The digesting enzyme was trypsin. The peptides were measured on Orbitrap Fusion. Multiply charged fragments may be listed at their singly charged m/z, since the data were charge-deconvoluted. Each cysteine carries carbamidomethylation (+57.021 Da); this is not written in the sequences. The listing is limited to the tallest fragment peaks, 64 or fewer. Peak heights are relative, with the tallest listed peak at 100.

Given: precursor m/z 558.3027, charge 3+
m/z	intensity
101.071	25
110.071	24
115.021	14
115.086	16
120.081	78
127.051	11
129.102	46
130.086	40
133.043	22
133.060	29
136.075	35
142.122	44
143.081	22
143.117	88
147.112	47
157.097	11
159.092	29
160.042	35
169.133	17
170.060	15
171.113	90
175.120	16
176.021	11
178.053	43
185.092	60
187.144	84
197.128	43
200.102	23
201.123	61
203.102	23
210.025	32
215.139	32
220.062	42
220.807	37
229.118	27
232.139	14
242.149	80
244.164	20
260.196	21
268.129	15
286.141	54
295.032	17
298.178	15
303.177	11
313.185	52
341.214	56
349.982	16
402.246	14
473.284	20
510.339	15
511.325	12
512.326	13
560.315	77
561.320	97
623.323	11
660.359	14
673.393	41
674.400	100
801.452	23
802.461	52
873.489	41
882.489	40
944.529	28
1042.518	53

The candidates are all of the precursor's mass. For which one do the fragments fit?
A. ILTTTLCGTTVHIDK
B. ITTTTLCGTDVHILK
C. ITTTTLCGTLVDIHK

Answer: B
How many b and y ions match? 1 for A, 7 for B and 4 for C.

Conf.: 0.99
Fragment matches: imm. H (110.07) | y(1)-H2O (129.10) | y(1)-NH3 (130.09) | imm. C(cam) (133.04) | y(1) (147.11) | y(3) 2+ (187.14) | b(2)-H2O (197.13) | b(2) (215.14) | y(2) (260.20) | b(3)-H2O (298.18) | y(4) (510.34) | y(8) (882.49) | y(9) (1042.52)